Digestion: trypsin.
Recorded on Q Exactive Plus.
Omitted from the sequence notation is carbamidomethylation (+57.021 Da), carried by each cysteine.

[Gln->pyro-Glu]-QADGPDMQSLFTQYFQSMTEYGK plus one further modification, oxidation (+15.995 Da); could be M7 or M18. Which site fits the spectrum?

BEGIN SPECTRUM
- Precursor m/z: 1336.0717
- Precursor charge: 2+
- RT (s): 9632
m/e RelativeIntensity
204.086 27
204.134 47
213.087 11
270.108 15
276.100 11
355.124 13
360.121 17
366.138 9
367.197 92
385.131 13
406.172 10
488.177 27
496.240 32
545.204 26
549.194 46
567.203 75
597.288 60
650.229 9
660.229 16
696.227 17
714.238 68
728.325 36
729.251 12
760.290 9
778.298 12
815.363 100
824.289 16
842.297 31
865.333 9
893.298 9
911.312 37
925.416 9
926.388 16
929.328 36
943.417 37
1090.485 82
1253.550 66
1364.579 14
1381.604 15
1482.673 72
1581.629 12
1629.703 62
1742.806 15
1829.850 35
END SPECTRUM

The modification sits at M7, so the peptide is [Gln->pyro-Glu]-QADGPDM[Oxidation]QSLFTQYFQSMTEYGK. There is a fit between b7+ at 714.238, y7+ at 815.363 and y9+ at 1090.485 and M7, and none between b7+ at 714.238, y7+ at 815.363 and y9+ at 1090.485 and M18.

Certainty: 99%
Assigned peaks:
y2+ 204.134
internal PD 213.087
a3+ 270.108
internal M[Oxidation]Q 276.100
b4+ 355.124
internal PDM[Oxidation] 360.121
y3+ 367.197
internal PDM[Oxidation]Q 488.177
y4+ 496.240
b6-H2O+ 549.194
b6+ 567.203
y5+ 597.288
b7-H2O+ 696.227
b7+ 714.238
y6+ 728.325
b8-CH4SO+ 778.298
y7+ 815.363
b8-H2O+ 824.289
b8+ 842.297
b9-CH4SO+ 865.333
b9-H2O+ 911.312
y8-NH3+ 926.388
b9+ 929.328
y8+ 943.417
y9+ 1090.485
y10+ 1253.550
y11-NH3+ 1364.579
y11+ 1381.604
y14+ 1742.806
y15+ 1829.850